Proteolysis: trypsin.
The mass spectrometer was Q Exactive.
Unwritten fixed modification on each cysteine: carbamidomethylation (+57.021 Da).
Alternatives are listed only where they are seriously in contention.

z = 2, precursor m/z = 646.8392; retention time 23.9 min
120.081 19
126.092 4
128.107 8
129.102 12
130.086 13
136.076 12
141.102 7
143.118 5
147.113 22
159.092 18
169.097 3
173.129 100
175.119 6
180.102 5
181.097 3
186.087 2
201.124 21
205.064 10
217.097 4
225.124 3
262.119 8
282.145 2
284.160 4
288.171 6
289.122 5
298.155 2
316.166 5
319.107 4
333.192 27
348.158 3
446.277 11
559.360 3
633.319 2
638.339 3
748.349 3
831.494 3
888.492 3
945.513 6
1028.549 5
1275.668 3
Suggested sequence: SIM(+15.99)GNQSLLWK
Assignment confidence: confident, 99%
Close rivals: nothing close
Molecular formula: C57H93N15O17S
Calculated mass: 1291.6595 Da
Mass error: +3.4 ppm
Cleavages seen: 7 of 10
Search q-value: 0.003
Matched peaks:
120.081 19 n/a
126.092 4 n/a
128.107 8 n/a
129.102 12 y1-H2O
130.086 13 y1-NH3
136.076 12 n/a
141.102 7 n/a
143.118 5 n/a
147.113 22 y1
159.092 18 immonium W
169.097 3 n/a
173.129 100 a2
175.119 6 n/a
180.102 5 n/a
181.097 3 n/a
186.087 2 n/a
201.124 21 b2
205.064 10 internal M(+15.99)G
217.097 4 n/a
225.124 3 n/a
262.119 8 n/a
282.145 2 n/a
284.160 4 b3-CH4SO
288.171 6 n/a
289.122 5 n/a
298.155 2 n/a
316.166 5 y2-NH3
319.107 4 internal M(+15.99)GN
333.192 27 y2
348.158 3 b3
446.277 11 y3
559.360 3 y4
633.319 2 n/a
638.339 3 n/a
748.349 3 n/a
831.494 3 n/a
888.492 3 y7
945.513 6 y8
1028.549 5 y9-CH4SO
1275.668 3 n/a